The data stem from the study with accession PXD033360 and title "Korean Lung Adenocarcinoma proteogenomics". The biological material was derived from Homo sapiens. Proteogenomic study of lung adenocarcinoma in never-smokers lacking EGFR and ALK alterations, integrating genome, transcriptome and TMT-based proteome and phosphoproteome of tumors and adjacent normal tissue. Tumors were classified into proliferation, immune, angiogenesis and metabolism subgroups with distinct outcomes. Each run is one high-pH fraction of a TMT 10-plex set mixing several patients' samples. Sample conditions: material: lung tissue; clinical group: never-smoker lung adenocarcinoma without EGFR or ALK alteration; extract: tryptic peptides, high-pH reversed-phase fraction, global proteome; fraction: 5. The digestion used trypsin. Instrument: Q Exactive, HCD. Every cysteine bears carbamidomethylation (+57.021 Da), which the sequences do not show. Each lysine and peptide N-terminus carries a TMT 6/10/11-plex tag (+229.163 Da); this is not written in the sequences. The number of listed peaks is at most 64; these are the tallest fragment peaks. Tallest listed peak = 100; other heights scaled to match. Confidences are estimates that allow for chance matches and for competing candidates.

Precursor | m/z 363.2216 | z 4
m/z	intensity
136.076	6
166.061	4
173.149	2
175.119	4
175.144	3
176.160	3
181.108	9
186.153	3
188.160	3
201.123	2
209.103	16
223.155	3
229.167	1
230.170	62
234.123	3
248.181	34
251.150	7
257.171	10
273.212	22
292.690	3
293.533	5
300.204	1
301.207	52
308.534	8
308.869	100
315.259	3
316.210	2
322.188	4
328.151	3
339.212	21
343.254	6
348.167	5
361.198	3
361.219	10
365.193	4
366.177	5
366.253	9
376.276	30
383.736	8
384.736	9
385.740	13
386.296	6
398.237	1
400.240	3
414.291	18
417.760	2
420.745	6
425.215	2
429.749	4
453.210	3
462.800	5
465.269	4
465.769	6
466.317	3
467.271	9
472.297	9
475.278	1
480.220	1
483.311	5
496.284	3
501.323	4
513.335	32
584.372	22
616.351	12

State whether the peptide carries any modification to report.
Negative.

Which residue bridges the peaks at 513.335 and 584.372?
With a residue mass of 71.037, alanine (A) matches the gap of 71.037.

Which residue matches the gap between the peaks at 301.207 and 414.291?
Delta = 113.084; match: leucine or isoleucine (L/I) (residue mass 113.084).

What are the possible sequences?
ALSDLHAHK
P(correct): 0.99

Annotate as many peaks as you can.
cleaved tag = 230.170; y2^2 = 257.171; a1 = 273.212; y3^2 = 292.690; b1 = 301.207; LHA internal = 322.188; y4^2 = 361.219; DLH internal = 366.177; y1 = 376.276; a2 = 386.296; b2 = 414.291; y5^2 = 417.760; SDLH internal = 453.210; y6^2 = 475.278; b3-18 = 483.311; b3 = 501.323; y2 = 513.335; y3 = 584.372; b4 = 616.351

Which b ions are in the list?
b1, b2, b3 and b4.